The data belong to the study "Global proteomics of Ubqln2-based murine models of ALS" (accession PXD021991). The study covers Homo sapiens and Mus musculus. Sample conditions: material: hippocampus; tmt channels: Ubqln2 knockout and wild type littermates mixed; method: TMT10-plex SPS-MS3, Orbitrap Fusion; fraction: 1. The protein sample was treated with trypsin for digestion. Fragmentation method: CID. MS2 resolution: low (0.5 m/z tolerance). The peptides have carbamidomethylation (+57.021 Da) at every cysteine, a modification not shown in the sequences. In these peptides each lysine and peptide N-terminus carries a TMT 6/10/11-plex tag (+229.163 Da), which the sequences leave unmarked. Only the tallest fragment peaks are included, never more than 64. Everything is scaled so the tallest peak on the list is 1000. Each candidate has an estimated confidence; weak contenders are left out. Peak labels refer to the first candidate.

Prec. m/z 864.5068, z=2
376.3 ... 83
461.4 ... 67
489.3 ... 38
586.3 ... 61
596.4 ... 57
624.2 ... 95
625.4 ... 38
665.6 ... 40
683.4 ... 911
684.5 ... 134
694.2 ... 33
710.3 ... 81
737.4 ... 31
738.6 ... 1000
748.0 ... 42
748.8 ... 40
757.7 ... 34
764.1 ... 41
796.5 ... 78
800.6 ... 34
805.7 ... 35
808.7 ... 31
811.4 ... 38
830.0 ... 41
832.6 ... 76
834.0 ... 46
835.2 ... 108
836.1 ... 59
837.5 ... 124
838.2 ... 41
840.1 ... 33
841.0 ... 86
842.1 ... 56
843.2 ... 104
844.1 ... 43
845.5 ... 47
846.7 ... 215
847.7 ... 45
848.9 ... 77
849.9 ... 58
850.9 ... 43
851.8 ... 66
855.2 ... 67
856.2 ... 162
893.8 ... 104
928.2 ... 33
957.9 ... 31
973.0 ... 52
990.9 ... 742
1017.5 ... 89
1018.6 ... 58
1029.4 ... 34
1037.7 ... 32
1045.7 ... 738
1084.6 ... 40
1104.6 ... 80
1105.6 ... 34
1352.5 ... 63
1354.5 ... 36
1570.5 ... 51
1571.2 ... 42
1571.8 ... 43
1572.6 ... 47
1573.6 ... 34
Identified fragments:
y1+ +K 376.3
y2+ +L 489.3
y3+ +P 586.3
y4+ +P 683.4
y5+ +L 796.5
y6+ +P 893.8
y7+ +P 990.9
y8+ +N 1104.6
b3+ +GSS 461.4
b4+ +Y 624.2
b5+ +N 738.6
b6+ +P 835.2
b8+ +PL 1045.7
b11+ +PPL 1352.5
a4+ 596.4
a5+ 710.3
a8+ 1017.5
b4+ iso1 625.4
y4+ iso1 684.5
b6+ iso1 836.1
y8+ iso1 1105.6
Likeliest peptide: GSSYNPPLPPLK
Probability correct: 99%
Could also be: none
PTMs: only the fixed ones | Formula: C75[13C]8H132N16[15N]2O21 | Precursor error: -1.9 ppm | Intensity explained: 66% | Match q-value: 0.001